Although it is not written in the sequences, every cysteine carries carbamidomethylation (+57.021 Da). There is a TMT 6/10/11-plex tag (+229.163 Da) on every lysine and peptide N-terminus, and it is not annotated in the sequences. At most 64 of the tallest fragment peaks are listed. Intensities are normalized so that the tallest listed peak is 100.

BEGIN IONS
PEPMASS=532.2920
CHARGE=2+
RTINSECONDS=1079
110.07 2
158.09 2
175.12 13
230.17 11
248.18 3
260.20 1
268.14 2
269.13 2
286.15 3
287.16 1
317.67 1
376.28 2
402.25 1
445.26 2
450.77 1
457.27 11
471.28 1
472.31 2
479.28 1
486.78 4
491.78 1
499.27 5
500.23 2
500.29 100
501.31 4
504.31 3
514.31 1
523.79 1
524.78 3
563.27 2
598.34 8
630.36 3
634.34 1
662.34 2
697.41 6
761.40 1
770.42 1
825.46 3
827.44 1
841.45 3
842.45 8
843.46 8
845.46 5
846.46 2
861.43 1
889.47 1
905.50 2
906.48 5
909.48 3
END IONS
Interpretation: GM[Oxidation]EVVQR
Certainty: probable, 90%
Modified residues: oxidation on M2
Molecular formula: C41[13C]4H79N12[15N]O14S
Calculated mass: 1062.5695 Da
Order not shown by the fragments: G1-M2
Assigned peaks: y1 (175.12) | y3 (402.25) | y4 (501.31) | y5 (630.36) | b3 (563.27) | b4 (662.34) | b5 (761.40) | b6 (889.47) | y1-NH3 (158.09) | y2-NH3 (286.15) | b3-CH4SO (499.27) | b4-CH4SO (598.34) | b5-CH4SO (697.41) | precursor-CH4SO++ (500.29) | tag ion (230.17)

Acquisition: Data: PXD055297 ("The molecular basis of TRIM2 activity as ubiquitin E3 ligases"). Organisms in this study: Homo sapiens and Mus musculus. Sample details: method: TMT isobaric labelling, high pH reversed-phase fractionation, nanoLC-MS/MS DDA; fraction: fraction 7. Proteins were cut into peptides with trypsin. Fragmentation type: HCD.